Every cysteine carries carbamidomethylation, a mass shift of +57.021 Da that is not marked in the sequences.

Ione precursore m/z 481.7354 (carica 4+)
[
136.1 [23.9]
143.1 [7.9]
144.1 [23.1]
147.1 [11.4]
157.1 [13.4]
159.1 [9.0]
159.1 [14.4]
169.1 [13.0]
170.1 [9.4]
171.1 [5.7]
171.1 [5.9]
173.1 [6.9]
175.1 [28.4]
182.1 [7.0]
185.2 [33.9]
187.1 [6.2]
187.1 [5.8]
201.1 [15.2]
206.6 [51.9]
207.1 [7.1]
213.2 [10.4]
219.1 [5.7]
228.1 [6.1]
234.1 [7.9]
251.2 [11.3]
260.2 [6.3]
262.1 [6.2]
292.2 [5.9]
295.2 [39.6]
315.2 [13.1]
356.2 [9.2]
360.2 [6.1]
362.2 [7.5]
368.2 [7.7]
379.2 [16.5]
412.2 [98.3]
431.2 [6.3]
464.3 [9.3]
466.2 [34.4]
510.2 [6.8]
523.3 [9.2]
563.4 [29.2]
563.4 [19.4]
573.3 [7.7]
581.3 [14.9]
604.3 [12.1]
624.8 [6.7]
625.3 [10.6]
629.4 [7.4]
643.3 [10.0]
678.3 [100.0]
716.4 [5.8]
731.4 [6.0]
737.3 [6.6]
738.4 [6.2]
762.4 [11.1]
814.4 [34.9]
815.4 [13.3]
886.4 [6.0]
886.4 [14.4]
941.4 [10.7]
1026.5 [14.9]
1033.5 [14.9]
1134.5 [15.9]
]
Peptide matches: {"(+42.01)-M(+15.99)PDGNILSTIAAICDFK": 0.90}
Mods: acetylation on the N-terminus and oxidation on M1 | Formula: C83H134N20O28S2 | Monoisotopic mass: 1922.9118 Da | Explained intensity: 20% | Backbone bonds with an ion: 7 of 16 | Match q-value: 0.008 | Precursor neutral mass: 1922.912 Da
Annotated peaks: 144.1 is b_2^2; 147.1 is y_1; 431.2 is a_4; 563.4 is y_10^2; 573.3 is b_5; 678.3 is b_13^2; 762.4 is y_14^2; 886.4 is b_8

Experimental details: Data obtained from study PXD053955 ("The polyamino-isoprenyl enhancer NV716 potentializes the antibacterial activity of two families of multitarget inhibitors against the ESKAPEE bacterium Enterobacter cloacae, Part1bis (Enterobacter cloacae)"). The sample under study is from Enterobacter cloacae. The study tests whether the membrane-permeabilizing enhancer NV716 lets oxadiazolone (OX) and cyclipostin/cyclophostin (CyC) inhibitors act on Enterobacter cloacae. It identifies their protein targets by click-chemistry activity-based protein profiling. Cultures were treated with alkyne probes iBPyneOX or CyC32yne plus NV716, or DMSO plus NV716 as the control. Biotin-clicked proteins were enriched on streptavidin and compared by label-free quantification. Experimental condition: strain: ATCC 23355; material: cell lysate; extract: streptavidin enrichment of click-labelled proteins. The digesting enzyme was trypsin. Mass spectrometer: Q Exactive Plus. Low-resolution MS/MS; allow 0.5 m/z on fragment masses.